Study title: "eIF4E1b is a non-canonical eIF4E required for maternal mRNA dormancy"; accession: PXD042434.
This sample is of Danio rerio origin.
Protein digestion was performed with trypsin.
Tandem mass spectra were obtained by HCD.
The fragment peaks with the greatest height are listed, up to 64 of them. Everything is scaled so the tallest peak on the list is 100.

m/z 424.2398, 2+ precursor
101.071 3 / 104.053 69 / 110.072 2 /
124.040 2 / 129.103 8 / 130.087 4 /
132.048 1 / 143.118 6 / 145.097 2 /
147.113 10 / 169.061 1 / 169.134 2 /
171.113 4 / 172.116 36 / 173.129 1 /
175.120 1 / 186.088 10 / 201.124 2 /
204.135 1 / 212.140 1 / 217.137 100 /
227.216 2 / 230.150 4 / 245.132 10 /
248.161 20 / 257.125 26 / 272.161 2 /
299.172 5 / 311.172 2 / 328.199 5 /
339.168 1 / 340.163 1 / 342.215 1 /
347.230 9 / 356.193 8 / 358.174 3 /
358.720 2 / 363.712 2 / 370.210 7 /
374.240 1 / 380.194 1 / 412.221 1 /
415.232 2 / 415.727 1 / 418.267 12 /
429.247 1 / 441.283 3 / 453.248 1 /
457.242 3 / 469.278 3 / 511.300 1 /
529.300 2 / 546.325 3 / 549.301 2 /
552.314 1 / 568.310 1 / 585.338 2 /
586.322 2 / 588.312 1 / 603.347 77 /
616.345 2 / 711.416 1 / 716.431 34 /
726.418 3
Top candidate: MLGQAVTK (0.99)
Chemical formula: C36H66N10O11S
Precursor error: +2.0 ppm
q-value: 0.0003
Marked peaks: 101.071 [imm. Q], 104.053 [imm. M], 129.103 [y(1)-H2O], 130.087 [y(1)-NH3], 143.118 [int LG-CO], 147.113 [y(1)], 171.113 [int LG], 186.088 [int GQ], 201.124 [y(4)-NH3++], 217.137 [a(2)], 230.150 [y(2)-H2O], 245.132 [b(2)], 248.161 [y(2)], 257.125 [int GQA], 272.161 [int AVT], 299.172 [int LGQ], 347.230 [y(3)], 356.193 [int GQAV], 358.720 [y(7)++], 370.210 [int LGQA], 415.232 [precursor-H2O++], 415.727 [precursor-NH3++], 418.267 [y(4)], 529.300 [y(5)-NH3], 546.325 [y(5)], 585.338 [y(6)-H2O], 586.322 [y(6)-NH3], 603.347 [y(6)], 716.431 [y(7)]